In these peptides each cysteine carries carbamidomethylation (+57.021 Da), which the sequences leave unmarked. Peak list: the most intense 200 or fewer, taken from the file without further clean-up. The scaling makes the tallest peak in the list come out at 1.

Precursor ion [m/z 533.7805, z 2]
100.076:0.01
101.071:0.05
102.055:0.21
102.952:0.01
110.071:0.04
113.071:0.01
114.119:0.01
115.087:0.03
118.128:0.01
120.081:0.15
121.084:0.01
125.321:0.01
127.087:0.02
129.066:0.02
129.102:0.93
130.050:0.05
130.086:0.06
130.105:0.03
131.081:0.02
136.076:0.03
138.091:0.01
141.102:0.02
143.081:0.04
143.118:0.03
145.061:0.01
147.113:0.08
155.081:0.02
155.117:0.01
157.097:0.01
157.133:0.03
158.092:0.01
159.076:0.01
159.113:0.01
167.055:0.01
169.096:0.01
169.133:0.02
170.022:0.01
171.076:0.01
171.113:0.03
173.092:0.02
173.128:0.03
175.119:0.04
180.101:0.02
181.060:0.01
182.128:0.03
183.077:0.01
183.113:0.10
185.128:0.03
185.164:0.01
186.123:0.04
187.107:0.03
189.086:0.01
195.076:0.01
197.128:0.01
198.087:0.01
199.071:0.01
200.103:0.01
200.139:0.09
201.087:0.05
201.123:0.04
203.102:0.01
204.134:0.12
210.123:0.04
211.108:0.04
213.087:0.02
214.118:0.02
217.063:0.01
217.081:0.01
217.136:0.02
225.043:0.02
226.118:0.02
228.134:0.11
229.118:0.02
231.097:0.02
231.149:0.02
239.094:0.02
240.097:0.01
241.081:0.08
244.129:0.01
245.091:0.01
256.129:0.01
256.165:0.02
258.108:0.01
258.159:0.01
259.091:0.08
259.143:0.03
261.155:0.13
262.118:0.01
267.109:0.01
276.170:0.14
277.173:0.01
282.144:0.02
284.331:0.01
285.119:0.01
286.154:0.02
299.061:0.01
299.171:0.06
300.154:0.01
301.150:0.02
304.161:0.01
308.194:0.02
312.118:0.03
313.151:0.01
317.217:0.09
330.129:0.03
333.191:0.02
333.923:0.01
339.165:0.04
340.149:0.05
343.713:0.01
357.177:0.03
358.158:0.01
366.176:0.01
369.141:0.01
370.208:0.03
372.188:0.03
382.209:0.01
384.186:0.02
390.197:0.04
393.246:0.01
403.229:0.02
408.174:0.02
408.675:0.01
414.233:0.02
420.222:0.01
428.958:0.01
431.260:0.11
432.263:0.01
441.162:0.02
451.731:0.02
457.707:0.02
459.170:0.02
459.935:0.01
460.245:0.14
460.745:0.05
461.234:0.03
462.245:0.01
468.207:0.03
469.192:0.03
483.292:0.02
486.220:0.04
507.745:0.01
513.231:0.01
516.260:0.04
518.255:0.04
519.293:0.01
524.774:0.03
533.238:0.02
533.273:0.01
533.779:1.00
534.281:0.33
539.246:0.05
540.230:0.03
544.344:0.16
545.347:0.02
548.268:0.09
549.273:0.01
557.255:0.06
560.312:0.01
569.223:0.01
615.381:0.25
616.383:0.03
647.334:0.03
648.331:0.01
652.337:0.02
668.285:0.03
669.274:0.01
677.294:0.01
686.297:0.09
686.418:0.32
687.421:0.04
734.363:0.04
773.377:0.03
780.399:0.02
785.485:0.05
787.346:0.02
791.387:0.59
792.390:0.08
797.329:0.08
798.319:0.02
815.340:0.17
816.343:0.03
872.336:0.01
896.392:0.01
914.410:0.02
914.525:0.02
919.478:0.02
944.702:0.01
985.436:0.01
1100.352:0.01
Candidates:
#1 FKGSVSAEGGK 0.99
Molecular formula: C46H75N13O16 | Monoisotopic mass: 1065.5455 Da | Precursor error: +0.9 ppm | Explained intensity: 50% | Bond coverage: 10 of 10 | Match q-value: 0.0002 | Measured neutral mass: 1065.546 Da
Peak annotations: precursor++ = 533.779, y1-H2O = 129.102, y9 = 791.387, precursor++ isotope = 534.281, imm E = 102.055, imm F = 120.081, y10++ = 460.245, b2 = 276.170, y3 = 261.155, y2 = 204.134, y6 = 548.268, y9 isotope = 792.390, y1 = 147.113, y1-NH3 = 130.086, y10++ isotope = 460.745, y8 = 734.363, y4 = 390.197, y2-H2O = 186.123, y7 = 647.334, y9-H2O = 773.377, y2-NH3 = 187.107, y5 = 461.234, b2-NH3 = 259.143, y4-H2O = 372.188, precursor-H2O++ = 524.774, y1-H2O isotope = 130.105, y10 = 919.478, b3 = 333.191, y10-NH3++ = 451.731, b4 = 420.222, b5 = 519.293, int. AEG-H2O = 240.097, b2 isotope = 277.173, y7 isotope = 648.331, y3-NH3 = 244.129, y6 isotope = 549.273, int. AEG = 258.108, imm F isotope = 121.084, b2-H2O = 258.159
Likely interfering peptide: QVEEAEEVAAINLGK/3 at m/z 533.95, with b2 = 228.134, y3 = 317.217, b3 = 357.177, y4 = 431.260, b4 = 486.220, y5 = 544.344, b5 = 557.255, y6 = 615.381, b6 = 686.297, y7 = 686.418, y8 = 785.485, b7 = 815.340, b8 = 914.410, y9 = 914.525

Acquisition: Organism: Brugia malayi. The sample: material: whole worms; time: adult male; treatment: PNGase F deglycosylation in 18O water; extract: total tryptic peptides (no enrichment). Proteins were cut into peptides with trypsin. The measurements were made on Q Exactive.